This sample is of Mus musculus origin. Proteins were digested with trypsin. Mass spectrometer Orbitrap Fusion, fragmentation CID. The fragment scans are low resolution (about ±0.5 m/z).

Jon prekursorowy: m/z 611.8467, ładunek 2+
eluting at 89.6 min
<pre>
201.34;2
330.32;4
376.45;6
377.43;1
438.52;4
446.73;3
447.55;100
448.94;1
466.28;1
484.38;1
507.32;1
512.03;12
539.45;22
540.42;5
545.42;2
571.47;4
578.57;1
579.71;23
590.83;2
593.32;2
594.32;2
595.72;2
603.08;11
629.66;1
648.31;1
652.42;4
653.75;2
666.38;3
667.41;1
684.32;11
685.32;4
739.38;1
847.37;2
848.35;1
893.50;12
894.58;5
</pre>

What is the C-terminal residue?
It is lysine (K).

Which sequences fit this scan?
{"SLEPGSIYK[TMT6plex]": 0.99}

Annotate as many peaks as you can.
376.45 (y1); 539.45 (y2); 652.42 (y3); 893.50 (y6); 447.55 (y6^2); 512.03 (y7^2); 330.32 (b3); 571.47 (b6); 684.32 (b7); 847.37 (b8); 438.52 (y6-H2O^2); 666.38 (b7-H2O); 603.08 (prec-H2O^2); 377.43 (y1 13C); 540.42 (y2 13C); 667.41 (b7-H2O 13C); 685.32 (b7 13C); 848.35 (b8 13C); 894.58 (y6 13C)

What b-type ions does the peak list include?
b3, b6, b7 and b8.

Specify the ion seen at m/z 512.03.
m/z 512.03 corresponds to y7^2, i.e. the last 7 residues (EPGSIYK), charge 2+.